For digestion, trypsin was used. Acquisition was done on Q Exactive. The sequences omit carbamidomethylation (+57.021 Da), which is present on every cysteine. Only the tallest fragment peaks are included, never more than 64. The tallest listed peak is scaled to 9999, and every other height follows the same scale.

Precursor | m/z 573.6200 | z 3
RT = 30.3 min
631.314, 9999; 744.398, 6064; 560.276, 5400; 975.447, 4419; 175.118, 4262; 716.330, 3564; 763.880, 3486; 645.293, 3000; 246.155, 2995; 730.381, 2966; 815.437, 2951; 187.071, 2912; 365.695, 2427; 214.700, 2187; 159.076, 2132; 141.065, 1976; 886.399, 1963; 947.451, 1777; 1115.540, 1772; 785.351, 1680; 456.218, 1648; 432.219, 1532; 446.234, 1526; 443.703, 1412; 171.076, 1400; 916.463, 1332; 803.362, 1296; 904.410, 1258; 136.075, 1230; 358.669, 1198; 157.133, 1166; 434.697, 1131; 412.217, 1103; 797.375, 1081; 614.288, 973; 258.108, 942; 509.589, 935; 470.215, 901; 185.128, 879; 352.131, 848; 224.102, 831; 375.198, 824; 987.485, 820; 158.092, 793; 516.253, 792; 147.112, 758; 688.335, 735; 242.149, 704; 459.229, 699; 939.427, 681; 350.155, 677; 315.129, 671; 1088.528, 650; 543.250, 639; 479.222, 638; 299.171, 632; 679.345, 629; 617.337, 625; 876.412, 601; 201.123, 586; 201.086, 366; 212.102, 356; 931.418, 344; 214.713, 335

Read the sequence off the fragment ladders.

Charge 3+ and m/z 573.6200 put the neutral mass of the precursor at 1717.838 Da.

y series, reading in from the C-terminus, initial value water plus a proton (19.018):
y1 175.118: +156.100 = R
y2 246.155: +71.037 = A
y3 375.198: +129.043 = E
y4 446.234: +71.036 = A
y5 560.276: +114.042 = N
y6 631.314: +71.038 = A
y7 744.398: +113.084 = L/I
y8 815.437: +71.039 = A
Subtracting the last y ion from MH+: 903.41 = a gap of unknown composition

b series, N-terminal end first, starting from the mass of a proton (1.007):
b ion 459.229: +458.222 = a gap of unknown composition
b ion 516.253: +57.024 = G
b ion 645.293: +129.040 = E
b ion 716.330: +71.037 = A
b ion 803.362: +87.032 = S
b ion 904.410: +101.048 = T
b ion 975.447: +71.037 = A
b ion 1088.528: +113.081 = L/I

Together the steps give <458.222>GEASTALANAEAR, with each open stretch written as its mass. I and L are not distinguished.

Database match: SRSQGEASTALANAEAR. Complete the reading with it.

SRSQ weighs 458.224, for the gap of 458.222.
The whole peptide comes to 1717.834 Da, against 1717.838 measured.

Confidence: 99%
Fragment ions:
141.065: internal AS-18
157.133: internal AL-28
158.092: y1-17
159.076: internal AS
175.118: y1
185.128: internal AL
187.071: internal GE
201.086: internal EA
246.155: y2
258.108: internal GEA
299.171: internal LAN
315.129: internal QGE
350.155: b7-17^2
358.669: b7^2
375.198: y3
443.703: b9-18^2
446.234: y4
459.229: b4
479.222: b10-18^2
516.253: b5
543.250: y5-17
560.276: y5
614.288: y6-17
631.314: y6
645.293: b6
688.335: a7
716.330: b7
744.398: y7
785.351: b8-18
803.362: b8
815.437: y8
876.412: a9
886.399: b9-18
904.410: b9
947.451: a10
975.447: b10
1088.528: b11